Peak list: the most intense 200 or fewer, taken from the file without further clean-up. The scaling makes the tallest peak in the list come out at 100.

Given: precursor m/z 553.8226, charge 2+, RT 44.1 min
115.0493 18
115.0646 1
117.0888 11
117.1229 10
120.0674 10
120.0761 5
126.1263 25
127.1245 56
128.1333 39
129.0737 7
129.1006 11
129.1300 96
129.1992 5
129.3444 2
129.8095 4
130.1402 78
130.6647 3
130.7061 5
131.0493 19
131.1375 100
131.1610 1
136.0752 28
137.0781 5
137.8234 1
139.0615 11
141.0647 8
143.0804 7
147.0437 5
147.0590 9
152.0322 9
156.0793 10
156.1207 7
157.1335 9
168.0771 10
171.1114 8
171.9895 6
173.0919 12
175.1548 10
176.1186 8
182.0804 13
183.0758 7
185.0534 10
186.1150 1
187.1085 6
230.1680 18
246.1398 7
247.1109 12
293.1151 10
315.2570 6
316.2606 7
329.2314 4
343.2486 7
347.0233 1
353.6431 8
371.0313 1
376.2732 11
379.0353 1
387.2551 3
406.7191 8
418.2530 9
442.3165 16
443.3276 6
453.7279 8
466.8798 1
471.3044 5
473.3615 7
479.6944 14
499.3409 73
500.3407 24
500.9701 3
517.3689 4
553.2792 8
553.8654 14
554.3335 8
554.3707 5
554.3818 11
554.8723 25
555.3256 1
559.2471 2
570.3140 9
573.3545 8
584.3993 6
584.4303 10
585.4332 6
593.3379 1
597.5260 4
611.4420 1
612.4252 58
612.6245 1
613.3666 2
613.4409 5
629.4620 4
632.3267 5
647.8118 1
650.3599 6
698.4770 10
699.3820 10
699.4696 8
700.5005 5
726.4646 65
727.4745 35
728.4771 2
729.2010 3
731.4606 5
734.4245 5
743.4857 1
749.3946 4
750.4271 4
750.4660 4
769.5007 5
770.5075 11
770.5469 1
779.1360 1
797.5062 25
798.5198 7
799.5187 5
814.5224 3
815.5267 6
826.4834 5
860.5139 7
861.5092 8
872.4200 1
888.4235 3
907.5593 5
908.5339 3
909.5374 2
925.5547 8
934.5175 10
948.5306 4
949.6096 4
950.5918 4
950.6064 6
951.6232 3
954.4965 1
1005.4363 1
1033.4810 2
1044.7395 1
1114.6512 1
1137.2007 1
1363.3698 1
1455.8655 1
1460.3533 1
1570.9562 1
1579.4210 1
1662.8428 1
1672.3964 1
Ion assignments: 182.0804 is y1, 343.2486 is b1, 442.3165 is b2, 499.3409 is b3, 612.4252 is b4, 726.4646 is b5, 797.5062 is b6, 925.5547 is b7, 293.1151 is y2-17, 907.5593 is b7-18, 908.5339 is b7-17, 315.2570 is a1, 584.4303 is a4, 136.0752 is Y immonium, 230.1680 is intact tag, 126.1263 is reporter, 127.1245 is reporter, 128.1333 is reporter, 129.1300 is reporter, 130.1402 is reporter, 131.1375 is reporter, 137.0781 is Y immonium 13C, 500.3407 is b3 13C, 585.4332 is a4 13C, 727.4745 is b5 13C, 728.4771 is b5 13C2, 909.5374 is b7-17 13C
Rank 1: [+229.1629]-IVGLNAQY
How sure: 98%
Other candidates: nothing close
Modifications: a TMT 6/10/11-plex tag on the N-terminus; Elemental formula: C48[13C]4H84N11[15N]O14; Matched intensity: 55%; Bonds covered: 7 of 7; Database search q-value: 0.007

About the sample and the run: Conditions of this sample: organism: Haematococcus pluvialis; material: extracellular vesicles from culture medium; treatment: high light (350 µmol/m2/s) and sodium acetate (45 mM) stress; extract: exosome protein extraction kit, tryptic peptides; method: TMT labelling, HPLC fractionation, LC-MS/MS. Digestion: trypsin.